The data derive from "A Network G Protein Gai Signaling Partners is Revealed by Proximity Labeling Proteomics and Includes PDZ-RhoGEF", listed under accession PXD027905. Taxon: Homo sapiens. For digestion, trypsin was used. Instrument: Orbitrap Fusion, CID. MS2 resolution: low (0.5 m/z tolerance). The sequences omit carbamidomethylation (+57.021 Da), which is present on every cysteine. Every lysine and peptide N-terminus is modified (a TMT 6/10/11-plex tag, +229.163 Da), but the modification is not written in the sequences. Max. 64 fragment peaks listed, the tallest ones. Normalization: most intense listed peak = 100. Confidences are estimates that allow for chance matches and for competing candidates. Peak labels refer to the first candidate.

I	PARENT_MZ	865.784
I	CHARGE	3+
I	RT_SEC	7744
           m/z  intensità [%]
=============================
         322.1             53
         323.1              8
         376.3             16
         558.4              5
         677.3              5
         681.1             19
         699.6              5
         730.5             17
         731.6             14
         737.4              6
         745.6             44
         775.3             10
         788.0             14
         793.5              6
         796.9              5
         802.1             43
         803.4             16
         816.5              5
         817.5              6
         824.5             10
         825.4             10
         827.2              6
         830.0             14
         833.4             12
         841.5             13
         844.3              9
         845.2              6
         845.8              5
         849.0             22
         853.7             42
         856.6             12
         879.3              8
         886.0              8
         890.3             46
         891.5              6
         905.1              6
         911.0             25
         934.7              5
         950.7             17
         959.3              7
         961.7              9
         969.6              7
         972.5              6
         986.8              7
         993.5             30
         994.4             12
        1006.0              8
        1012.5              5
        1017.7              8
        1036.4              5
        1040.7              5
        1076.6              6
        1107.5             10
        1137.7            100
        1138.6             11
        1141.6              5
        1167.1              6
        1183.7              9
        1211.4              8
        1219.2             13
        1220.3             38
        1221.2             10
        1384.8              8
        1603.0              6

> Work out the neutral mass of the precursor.
Multiplying (m/z − 1.00728) by 3 gives a neutral mass of 2594.330 Da.

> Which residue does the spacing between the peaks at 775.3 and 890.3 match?
The gap equals 115.0 and corresponds to aspartate (D), which has a residue mass of 115.0.

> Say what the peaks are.
y2 +FR 322.1, y6 825.4, y8 +PA 993.5, y11^2+ +KEI 796.9, y12^2+ +L 853.7, y13^2+ +D 911.0, y16^2+ +SED 1076.6, b5 775.3, b6 +D 890.3, b8^2+ +LK 681.1, b9^2+ +E 745.6, b10 +I 1603.0, b10^2+ 802.1, b12^2+ +PA 886.0, b13^2+ +E 950.7, b16^2+ +QMD 1137.7, b17^2+ +F 1211.4, y7-NH3 879.3, y11-H2O^2+ 788.0, b11-H2O^2+ 841.5, b6 13C 891.5, y8 13C 994.4

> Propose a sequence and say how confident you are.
{"TLSEDDLKEIPAEQMDFR": "99%"}